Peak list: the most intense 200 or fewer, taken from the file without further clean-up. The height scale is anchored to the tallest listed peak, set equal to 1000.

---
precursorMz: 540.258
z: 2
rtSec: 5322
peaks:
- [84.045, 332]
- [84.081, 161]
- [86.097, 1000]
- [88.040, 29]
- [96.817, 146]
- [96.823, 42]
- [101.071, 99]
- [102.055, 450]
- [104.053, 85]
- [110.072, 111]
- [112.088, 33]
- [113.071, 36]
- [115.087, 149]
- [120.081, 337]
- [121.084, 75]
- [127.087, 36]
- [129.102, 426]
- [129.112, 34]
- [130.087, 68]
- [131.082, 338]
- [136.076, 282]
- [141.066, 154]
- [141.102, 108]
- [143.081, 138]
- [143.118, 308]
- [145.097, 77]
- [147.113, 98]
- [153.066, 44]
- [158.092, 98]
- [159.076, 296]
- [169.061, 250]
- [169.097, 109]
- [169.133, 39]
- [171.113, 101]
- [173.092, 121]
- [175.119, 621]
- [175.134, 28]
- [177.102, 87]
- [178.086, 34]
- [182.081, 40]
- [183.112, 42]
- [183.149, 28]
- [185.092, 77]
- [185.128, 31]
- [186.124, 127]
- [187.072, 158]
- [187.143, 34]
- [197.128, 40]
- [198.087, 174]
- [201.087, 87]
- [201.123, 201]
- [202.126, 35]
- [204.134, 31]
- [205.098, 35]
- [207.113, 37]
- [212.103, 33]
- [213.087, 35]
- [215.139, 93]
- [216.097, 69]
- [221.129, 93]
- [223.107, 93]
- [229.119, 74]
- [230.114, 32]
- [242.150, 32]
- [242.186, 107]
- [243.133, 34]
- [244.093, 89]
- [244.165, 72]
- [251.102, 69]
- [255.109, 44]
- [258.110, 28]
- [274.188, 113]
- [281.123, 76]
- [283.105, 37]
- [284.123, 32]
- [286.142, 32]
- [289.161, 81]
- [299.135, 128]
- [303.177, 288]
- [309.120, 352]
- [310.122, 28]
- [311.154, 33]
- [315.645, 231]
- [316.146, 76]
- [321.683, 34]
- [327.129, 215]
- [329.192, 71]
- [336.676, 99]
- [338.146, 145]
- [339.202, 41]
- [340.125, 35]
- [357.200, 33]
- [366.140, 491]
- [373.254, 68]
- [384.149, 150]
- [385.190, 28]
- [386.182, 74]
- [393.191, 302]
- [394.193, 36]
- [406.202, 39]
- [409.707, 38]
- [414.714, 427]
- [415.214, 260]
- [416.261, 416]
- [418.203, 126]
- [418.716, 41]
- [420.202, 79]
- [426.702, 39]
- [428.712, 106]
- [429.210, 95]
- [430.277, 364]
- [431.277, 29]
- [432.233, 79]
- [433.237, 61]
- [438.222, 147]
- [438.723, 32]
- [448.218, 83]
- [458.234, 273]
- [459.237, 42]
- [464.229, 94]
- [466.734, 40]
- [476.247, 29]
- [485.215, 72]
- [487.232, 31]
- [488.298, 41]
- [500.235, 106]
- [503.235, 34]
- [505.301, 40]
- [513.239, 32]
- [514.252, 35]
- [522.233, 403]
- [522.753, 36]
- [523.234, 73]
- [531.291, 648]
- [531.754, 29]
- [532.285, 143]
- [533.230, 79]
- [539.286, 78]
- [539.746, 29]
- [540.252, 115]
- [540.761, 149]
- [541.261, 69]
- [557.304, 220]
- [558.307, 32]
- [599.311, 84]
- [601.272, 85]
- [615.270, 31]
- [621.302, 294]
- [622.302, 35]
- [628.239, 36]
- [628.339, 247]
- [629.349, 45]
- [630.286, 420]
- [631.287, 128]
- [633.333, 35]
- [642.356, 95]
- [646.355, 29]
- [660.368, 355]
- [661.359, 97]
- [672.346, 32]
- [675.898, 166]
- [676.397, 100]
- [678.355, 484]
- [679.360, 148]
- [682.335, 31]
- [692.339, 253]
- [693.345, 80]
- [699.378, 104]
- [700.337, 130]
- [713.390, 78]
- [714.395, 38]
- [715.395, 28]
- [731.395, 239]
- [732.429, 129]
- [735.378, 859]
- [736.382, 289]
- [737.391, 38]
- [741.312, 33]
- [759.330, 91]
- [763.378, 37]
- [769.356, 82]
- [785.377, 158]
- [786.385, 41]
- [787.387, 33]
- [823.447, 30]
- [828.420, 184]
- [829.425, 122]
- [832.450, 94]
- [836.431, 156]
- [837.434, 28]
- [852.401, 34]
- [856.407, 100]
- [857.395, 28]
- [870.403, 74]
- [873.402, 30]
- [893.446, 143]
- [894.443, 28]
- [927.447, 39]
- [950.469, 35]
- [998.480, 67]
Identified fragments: 175.119 (y1); 303.177 (y2); 416.261 (y3); 531.291 (y4); 678.355 (y5); 735.378 (y6); 836.431 (y7); 418.716 (y7++); 893.446 (y8); 950.469 (y9); 187.072 (b2); 244.093 (b3); 158.092 (y1-NH3); 409.707 (y7-H2O++); 438.222 (y8-H2O++); 466.734 (y9-H2O++); 169.061 (b2-H2O); 327.129 (b4-H2O); 384.149 (b5-H2O); 759.330 (b8-H2O); 102.055 (a1); 159.076 (a2); 216.097 (a3); 84.045 (immonium E-H2O); 86.097 (immonium L/I); 88.040 (immonium D); 101.071 (immonium Q); 112.088 (immonium R-NH3); 120.081 (immonium F); 129.112 (immonium R); 121.084 (immonium F 13C); 438.723 (y8-H2O++ 13C); 679.360 (y5 13C); 736.382 (y6 13C); 737.391 (y6 13C2); 837.434 (y7 13C); 894.443 (y8 13C)
Proposed peptide: EGGTGFDLQR, firm
Modified residues: none; Chemical formula: C45H70N14O17; Calculated mass: 1078.5043 Da; Bond coverage: 9 of 9; Neutral mass: 1078.501 Da; Order taken from the database: none
Looks chimeric with: TFHTGGVSTAETGVVR (3+), giving 274.188 (y2); 373.254 (y3); 386.182 (b3); 430.277 (y4); 487.232 (b4); 601.272 (b6); 660.368 (y6); 700.337 (b7); 832.450 (y8)

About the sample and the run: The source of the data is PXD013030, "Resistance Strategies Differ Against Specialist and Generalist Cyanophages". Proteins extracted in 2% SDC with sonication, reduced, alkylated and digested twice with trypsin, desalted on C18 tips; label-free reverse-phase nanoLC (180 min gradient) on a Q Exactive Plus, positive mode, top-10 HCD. The sample: organism: Synechococcus; treatment: uninfected. Peptides were generated by digestion with trypsin. The experiment used HCD for fragmentation.